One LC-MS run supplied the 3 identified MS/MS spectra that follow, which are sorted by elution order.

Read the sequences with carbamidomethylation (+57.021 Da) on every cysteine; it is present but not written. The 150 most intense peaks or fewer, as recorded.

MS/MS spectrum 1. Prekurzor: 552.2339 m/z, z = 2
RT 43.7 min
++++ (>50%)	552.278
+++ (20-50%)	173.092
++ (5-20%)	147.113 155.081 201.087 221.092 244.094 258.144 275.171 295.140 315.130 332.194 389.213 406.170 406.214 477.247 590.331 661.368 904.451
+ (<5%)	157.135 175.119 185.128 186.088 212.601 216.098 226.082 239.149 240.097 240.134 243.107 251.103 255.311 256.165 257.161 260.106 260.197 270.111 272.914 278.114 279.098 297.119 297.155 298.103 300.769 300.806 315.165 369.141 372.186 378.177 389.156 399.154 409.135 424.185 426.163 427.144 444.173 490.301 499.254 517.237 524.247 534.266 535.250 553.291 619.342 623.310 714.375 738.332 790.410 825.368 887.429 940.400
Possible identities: {"YDSDVGEYR": "90%"}
PTMs: none
Formula: C47H66N12O19
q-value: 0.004
What each peak is:
| m/z | ion |
|---|---|
| 825.368 | y7 |
| 623.310 | y5 |
| 524.247 | y4 |
| 175.119 | y1 |
| 738.332 | y6 |
| 940.400 | y8 |
| 279.098 | b2 |
| 251.103 | a2 |
Likely interfering peptide: AENEALAMQK/2 at m/z 552.77, with y1 147.113, b2 201.087, y2 275.171, b3 315.130, y3 406.214, b4 444.173, y4 477.247, y5 590.331, y6 661.368, y7 790.410, y8 904.451

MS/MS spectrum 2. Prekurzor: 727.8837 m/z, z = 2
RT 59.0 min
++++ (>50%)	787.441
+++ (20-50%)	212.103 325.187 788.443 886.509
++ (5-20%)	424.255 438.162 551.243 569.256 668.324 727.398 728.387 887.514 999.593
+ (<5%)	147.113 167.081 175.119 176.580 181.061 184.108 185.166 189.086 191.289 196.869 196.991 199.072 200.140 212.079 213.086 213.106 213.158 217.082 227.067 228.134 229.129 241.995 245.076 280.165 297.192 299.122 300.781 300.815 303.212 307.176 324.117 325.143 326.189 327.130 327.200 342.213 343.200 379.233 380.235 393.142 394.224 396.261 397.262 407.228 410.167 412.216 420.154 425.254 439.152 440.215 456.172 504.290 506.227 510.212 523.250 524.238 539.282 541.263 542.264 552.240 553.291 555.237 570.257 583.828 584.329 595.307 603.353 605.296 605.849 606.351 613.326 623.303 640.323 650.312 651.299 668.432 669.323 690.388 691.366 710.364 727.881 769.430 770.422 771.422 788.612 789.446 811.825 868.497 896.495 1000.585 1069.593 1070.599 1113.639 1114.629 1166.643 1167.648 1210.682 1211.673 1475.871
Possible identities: {"EDPNLVPSVSNKR": "99%"}
PTMs: none
Formula: C61H103N19O22
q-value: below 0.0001
From protein: Cytochrome c oxidase subunit 5B, mitochondrial (Cox5b, P12075)
What each peak is:
| m/z | ion |
|---|---|
| 787.441 | y7 |
| 788.443 | y7 iso1 |
| 325.187 | int(PNL) |
| 212.103 | int(PN) |
| 886.509 | y8 |
| 569.256 | b5 |
| 668.324 | b6 |
| 424.255 | int(PNLV) |
| 438.162 | b4-H2O |
| 887.514 | y8 iso1 |
| 551.243 | b5-H2O |
| 999.593 | y9 |
| 175.119 | y1 |
| 605.849 | y11 2+ |
| 456.172 | b4 |
| 541.263 | a5 |
| 770.422 | y7-NH3 |
| 570.257 | b5 iso1 |
| 504.290 | y4 |
| 184.108 | int(PN-CO) |
| 669.323 | b6 iso1 |
| 1113.639 | y10 |
| 440.215 | int(DPNL) |
| 326.189 | int(PNL) iso1 |
| 606.351 | y11 2+ iso1 |
| 690.388 | y6 |
| 1210.682 | y11 |
| 217.082 | a2 |
| 769.430 | y7-H2O |
| 245.076 | b2 |
| 651.299 | b6-NH3 |
| 789.446 | y7 iso2 |
| 228.134 | int(NL) |
| 613.326 | int(PSVSNK) |
| 227.067 | b2-H2O |
| 327.130 | int(DPN) |
| 394.224 | y7 2+ |
| 603.353 | y5 |
| 425.254 | int(PNLV) iso1 |
| 213.106 | int(PN) iso1 |
| 327.200 | int(NLV) |
| 213.086 | int(DP) |
| 200.140 | int(NL-CO) |
| 650.312 | b6-H2O |
| 771.422 | y7-NH3 iso1 |
| 727.881 | precursor 2+ |
| 868.497 | y8-H2O |
| 324.117 | b3-H2O |
| 185.166 | int(LV-CO) |
| 542.264 | a5 iso1 |
| 213.158 | int(LV) |
| 303.212 | y2 |

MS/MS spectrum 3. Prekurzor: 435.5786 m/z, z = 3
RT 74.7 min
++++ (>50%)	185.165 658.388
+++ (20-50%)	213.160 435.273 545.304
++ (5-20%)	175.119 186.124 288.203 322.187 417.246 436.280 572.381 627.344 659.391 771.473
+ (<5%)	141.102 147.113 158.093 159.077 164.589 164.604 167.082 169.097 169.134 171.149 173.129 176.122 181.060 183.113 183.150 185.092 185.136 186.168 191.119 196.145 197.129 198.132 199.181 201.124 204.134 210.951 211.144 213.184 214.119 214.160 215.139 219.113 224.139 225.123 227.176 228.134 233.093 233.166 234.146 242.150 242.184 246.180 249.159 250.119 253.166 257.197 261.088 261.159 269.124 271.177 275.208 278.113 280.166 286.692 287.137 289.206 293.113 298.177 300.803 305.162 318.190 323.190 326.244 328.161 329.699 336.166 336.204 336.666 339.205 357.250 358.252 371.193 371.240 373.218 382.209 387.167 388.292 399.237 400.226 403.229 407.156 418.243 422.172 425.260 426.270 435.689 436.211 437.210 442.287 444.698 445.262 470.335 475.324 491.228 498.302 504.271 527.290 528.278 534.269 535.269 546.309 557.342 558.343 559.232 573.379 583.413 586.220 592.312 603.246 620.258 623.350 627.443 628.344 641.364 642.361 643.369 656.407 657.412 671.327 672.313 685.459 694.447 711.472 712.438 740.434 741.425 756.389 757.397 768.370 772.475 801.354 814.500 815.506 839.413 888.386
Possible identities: {"NVNYEIPSLKK": "90%"}
PTMs: none
Formula: C59H97N15O18
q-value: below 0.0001
From protein: CDK5 regulatory subunit-associated protein 3 (Cdk5rap3, Q9JLH7)
What each peak is:
| m/z | ion |
|---|---|
| 572.381 | y5 |
| 186.124 | a2 |
| 147.113 | y1 |
| 214.119 | b2 |
| 286.692 | y5 2+ |
| 275.208 | y2 |
| 328.161 | b3 |
| 814.500 | y7 |
| 685.459 | y6 |
| 475.324 | y4 |
| 491.228 | b4 |
| 388.292 | y3 |
| 603.246 | b5-NH3 |
| 815.506 | y7 iso1 |
| 620.258 | b5 |
| 399.237 | y7-NH3 2+ |
| 257.197 | y2-H2O |

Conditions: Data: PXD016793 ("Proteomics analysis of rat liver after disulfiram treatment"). Source organism: Rattus norvegicus. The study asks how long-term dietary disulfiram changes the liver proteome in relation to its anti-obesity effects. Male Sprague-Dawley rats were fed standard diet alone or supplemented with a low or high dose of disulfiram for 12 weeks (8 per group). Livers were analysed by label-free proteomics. The sample: strain: Sprague-Dawley; material: liver; treatment: none (standard diet alone); dose: 0 mg/kg body weight; medium: standard diet; time: 12 weeks. The proteins had been digested by trypsin. Recorded with HCD fragmentation (instrument: Q Exactive).